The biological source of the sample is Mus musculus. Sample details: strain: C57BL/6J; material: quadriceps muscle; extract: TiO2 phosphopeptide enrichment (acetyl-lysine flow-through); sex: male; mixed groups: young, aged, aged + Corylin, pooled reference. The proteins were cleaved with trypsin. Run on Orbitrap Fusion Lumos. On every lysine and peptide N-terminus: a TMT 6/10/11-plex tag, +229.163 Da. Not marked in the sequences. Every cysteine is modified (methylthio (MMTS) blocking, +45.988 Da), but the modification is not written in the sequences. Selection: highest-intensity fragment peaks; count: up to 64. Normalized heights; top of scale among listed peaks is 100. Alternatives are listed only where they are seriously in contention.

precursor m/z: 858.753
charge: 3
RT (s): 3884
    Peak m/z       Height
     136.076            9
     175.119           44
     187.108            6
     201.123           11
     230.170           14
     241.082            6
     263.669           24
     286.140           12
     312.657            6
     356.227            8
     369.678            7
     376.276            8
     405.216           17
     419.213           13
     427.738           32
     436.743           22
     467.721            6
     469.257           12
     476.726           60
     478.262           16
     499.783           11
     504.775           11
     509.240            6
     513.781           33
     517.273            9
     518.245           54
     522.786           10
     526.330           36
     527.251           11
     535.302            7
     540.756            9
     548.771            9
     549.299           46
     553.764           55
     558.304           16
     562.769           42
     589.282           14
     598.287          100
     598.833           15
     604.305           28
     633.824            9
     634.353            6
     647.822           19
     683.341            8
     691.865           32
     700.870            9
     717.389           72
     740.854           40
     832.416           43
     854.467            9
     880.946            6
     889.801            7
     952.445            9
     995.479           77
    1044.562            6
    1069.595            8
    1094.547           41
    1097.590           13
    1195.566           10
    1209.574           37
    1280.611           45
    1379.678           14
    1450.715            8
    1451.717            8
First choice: RGT(+79.97)GGVDTAAVADVYDISNIDR - very high
PTMs: phosphorylation on T3; Explained intensity: 86%; Backbone bonds with an ion: 16 of 21; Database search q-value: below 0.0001; Organism: Mus musculus; Observed mass: 2573.237 Da; Residues whose order the peaks leave open: R1-T3, N19-D21
Assignments:
598.287 → b10++
995.479 → y8+
717.389 → y6+
476.726 → b7++
553.764 → b9-H2O++
518.245 → b8-H2O++
549.299 → b10-H3PO4++
1280.611 → y11+
175.119 → y1+
832.416 → y7+
562.769 → b9++
1094.547 → y9+
740.854 → b13++
1209.574 → y10+
526.330 → b3-H3PO4+
513.781 → b9-H3PO4++
691.865 → b13-H3PO4++
427.738 → b7-H3PO4++
604.305 → y5+
263.669 → b3-H3PO4++
647.822 → b11++
478.262 → b8-H3PO4++
598.833 → b11-H3PO4++
230.170 → tag ion
1379.678 → y12+
589.282 → b10-H2O++
1097.590 → b10-H3PO4+
419.213 → b6++
286.140 → internal VAD
527.251 → b8++
201.123 → internal IS
1195.566 → b10+
136.076 → imm(Y)
854.467 → b7-H3PO4+
517.273 → y4+
952.445 → b7+
1451.717 → y13+ iso1
1450.715 → y13+
683.341 → b12++
369.678 → b5++
312.657 → b3++
634.353 → b12-H3PO4++
467.721 → b7-H2O++